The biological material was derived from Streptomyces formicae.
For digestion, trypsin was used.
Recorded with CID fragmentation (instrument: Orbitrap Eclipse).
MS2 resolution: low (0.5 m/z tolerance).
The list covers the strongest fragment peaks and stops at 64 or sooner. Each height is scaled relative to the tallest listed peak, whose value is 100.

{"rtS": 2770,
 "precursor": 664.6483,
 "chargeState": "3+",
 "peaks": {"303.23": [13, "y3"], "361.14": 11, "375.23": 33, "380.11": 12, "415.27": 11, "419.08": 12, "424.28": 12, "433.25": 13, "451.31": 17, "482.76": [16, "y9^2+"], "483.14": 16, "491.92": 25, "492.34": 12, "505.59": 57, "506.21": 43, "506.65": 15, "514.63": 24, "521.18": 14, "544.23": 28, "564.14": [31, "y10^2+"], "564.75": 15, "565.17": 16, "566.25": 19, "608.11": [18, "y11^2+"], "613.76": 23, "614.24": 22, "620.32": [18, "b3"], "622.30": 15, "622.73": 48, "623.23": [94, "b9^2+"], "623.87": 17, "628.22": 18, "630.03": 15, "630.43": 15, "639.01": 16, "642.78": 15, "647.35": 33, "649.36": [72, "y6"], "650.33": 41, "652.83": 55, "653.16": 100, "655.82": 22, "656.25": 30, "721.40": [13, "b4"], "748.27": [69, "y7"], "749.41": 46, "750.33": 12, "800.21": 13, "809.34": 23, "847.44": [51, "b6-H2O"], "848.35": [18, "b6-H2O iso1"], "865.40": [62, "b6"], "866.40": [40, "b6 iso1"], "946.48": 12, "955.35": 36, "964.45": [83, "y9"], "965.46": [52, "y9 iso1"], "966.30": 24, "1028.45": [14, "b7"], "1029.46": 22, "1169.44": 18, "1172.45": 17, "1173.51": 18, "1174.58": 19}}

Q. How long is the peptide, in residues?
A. The peptide has 16 residues.

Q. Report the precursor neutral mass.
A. 1990.923 Da. Working: subtract the proton mass 1.00728 from the m/z, then multiply by 3.

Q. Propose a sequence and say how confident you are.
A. (tmtpro)-TVDTGSYDTVDC(cam)AGAR (high)

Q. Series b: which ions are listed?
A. b3, b4, b6, b7 and b9.

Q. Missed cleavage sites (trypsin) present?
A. There are none.

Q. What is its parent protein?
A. Putative oxidoreductase (Putative secreted protein) (KY5_7082, A0A291QJV4), residues 340 to 355.